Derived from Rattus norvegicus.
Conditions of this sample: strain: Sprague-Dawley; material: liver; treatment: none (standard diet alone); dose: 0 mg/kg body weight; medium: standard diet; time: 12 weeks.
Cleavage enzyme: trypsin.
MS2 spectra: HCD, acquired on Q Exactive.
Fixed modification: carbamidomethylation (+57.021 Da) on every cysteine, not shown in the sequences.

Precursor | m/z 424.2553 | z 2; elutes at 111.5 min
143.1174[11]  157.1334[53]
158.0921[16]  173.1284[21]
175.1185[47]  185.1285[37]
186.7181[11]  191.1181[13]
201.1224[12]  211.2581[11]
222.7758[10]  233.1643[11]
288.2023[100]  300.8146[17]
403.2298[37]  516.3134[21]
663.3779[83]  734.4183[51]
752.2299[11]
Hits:
- LAFLDLR	likely, 80%
- LAFIDLR	long shot, 15%
Measured neutral mass: 846.496 Da
Fragment annotation, assuming the first:
ion	m/z
a2	157.13
y1-17	158.09
y1	175.12
b2	185.13
y2	288.20
y3	403.23
y4	516.31
y5	663.38
y6	734.42